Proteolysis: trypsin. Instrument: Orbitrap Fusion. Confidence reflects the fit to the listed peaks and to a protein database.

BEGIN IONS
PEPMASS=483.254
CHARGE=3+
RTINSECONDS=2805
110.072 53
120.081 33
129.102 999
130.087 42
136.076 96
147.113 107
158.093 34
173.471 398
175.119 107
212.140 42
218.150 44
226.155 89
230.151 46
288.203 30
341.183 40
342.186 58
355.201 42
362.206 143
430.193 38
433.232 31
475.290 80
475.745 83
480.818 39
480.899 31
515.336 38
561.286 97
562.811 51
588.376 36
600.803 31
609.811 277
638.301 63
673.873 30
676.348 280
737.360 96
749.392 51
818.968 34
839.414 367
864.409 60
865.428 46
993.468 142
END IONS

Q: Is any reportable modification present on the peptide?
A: Yes: carboxymethylation on C7.

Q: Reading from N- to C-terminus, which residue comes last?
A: The residue is lysine (K).

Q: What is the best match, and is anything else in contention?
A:
- TKPKEDC[+58.0055]LLGSAK	almost certain, 99%

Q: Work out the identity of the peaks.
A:
147.113	y1
218.150	y2
362.206	y4
475.290	y5
588.376	y6
749.392	y7
864.409	y8
993.468	y9
561.286	y10^2
609.811	y11^2
230.151	b2
129.102	y1-18
130.087	y1-17
600.803	y11-18^2
212.140	b2-18
341.183	b6-18^2
355.201	PKE internal